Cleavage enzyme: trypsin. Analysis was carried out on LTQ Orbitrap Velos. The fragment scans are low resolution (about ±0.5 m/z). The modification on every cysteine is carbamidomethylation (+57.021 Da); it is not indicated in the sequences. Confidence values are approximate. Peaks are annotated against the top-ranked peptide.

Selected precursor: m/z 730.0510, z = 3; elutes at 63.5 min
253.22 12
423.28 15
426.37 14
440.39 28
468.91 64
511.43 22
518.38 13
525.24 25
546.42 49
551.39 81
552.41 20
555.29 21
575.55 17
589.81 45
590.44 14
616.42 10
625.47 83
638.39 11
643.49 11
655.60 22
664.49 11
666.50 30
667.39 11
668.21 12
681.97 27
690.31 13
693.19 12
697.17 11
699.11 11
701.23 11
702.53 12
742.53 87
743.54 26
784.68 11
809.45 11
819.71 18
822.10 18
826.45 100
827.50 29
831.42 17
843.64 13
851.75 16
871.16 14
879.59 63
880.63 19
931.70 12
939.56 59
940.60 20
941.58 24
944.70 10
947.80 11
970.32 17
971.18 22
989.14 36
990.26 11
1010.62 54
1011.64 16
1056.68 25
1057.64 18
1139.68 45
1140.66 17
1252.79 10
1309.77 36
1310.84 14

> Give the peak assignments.
423.28: y3 +FTR; 551.39: y4 +K; 666.50: y5 +D; 826.45: y6 +C; 939.56: y7 +I; 1010.62: y8 +A; 1139.68: y9 +E; 1252.79: y10 +L; 1309.77: y11 +G; 655.60: y11++; 822.10: y14++ +PVH; 546.42: b4; 643.49: b5 +P; 742.53: b6 +V; 879.59: b7 +H; 440.39: b7++; 468.91: b8++ +G; 681.97: b12++; 819.71: b14++ +CD; 809.45: y6-NH3; 253.22: b2-NH3; 616.42: b11-H2O++; 518.38: a4; 625.47: b11++ or b5-H2O; 552.41: y4 isotope; 667.39: y5 isotope; 743.54: b6 isotope; 827.50: y6 isotope; 880.63: b7 isotope; 940.60: y7 isotope; 1011.64: y8 isotope; 1140.66: y9 isotope; 1310.84: y11 isotope

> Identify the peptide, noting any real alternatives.
LRFEPVHGLEAICDKFTR
Probability: 99%

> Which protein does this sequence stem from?
Delta(24)-sterol reductase (JEQ12_000378, A0A6P3DYB3), residues 240 to 257; number of other genes with the same peptide: 1.

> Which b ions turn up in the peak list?
b4, b5, b6, b7, b8, b12 and b14.

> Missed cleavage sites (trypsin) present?
The peptide has 2, after R2 and K15.

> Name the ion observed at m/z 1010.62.
The signal at m/z 1010.62 is annotated y8: the last 8 residues (AICDKFTR), charge 1+.